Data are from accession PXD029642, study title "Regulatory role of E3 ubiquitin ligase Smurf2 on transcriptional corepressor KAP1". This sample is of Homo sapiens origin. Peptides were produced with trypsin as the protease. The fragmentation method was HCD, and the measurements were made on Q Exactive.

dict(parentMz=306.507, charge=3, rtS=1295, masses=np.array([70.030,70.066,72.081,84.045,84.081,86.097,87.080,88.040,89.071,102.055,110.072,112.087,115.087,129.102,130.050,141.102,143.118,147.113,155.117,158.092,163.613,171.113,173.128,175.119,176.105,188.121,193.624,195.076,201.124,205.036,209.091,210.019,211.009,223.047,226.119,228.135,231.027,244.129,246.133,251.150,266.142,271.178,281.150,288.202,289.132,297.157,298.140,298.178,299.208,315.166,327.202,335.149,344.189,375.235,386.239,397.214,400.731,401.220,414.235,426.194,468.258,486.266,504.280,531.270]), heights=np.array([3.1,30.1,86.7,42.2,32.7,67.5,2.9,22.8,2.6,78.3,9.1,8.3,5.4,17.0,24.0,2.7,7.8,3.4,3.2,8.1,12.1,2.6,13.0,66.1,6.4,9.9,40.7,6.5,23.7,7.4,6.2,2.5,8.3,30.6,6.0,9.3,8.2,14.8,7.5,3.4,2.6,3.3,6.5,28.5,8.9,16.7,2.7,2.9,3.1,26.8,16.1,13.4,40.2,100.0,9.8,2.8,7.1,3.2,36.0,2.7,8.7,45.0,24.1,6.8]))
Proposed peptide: DKAVESLR 0.98
Formula: C38H68N12O14
Theoretical neutral mass: 916.4978 Da
Intensity explained: 68%
Bonds covered: 6 of 7
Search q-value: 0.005
Observed mass: 916.499 Da
Stretches of unproven order: D1-K2
Fragment ions:
y1: 175.12
y2: 288.20
y3: 375.24
y3++: 188.12
y4: 504.28
b2: 244.13
b3: 315.17
b4: 414.24
y1-NH3: 158.09
y2-NH3: 271.18
y4-H2O: 486.27
b2-H2O: 226.12
b3-H2O: 297.16
b3-NH3: 298.14
a1: 88.04
a4: 386.24
AV-CO internal: 143.12
AV internal: 171.11
SL-CO internal: 173.13
SL internal: 201.12
KAV internal: 299.21
imm(V): 72.08
imm(E-H2O): 84.05
imm(K-NH3): 84.08
imm(L/I): 86.10
imm(E): 102.06
imm(R-NH3): 112.09